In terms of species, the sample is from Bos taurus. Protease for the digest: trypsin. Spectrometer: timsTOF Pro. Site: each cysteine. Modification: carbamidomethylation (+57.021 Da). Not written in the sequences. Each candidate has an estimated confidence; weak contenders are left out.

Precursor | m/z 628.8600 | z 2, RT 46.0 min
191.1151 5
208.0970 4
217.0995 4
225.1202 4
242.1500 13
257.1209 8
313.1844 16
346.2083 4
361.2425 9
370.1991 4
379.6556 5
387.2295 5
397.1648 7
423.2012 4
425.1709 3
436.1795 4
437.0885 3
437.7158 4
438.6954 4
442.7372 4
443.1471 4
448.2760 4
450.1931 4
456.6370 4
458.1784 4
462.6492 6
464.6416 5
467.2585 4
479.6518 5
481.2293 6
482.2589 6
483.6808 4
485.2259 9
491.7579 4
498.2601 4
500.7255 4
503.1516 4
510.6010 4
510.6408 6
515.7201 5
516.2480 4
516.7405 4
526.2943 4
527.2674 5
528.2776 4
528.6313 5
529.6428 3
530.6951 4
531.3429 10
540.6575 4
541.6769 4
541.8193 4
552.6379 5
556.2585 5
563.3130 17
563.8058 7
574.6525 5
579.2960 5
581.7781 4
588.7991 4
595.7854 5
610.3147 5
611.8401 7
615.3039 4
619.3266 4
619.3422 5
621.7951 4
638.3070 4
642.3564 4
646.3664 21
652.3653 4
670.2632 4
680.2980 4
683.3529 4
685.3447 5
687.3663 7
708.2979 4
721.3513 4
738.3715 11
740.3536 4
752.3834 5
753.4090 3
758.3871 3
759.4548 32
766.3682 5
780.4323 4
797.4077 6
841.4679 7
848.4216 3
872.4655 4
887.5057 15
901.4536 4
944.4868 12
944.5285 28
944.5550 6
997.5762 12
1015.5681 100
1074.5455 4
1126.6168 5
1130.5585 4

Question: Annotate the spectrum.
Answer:
225.1202	b2-NH3
242.1500	b2
257.1209	internal-QAG
313.1844	b3
361.2425	y3
370.1991	b4
481.2293	b5-NH3
498.2601	b5
531.3429	y5
563.3130	y11-H2O++
563.8058	y11-NH3++
646.3664	y6
759.4548	y7
797.4077	b8
887.5057	y8
944.5285	y9
997.5762	y10-H2O
1015.5681	y10
1126.6168	y11-NH3

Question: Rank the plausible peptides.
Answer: IQAGQIDAVTLK
Posterior probability: 0.99
Competing matches: none

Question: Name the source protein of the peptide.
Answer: Melanotransferrin (MELTF, E1BG25), residues 410 to 421.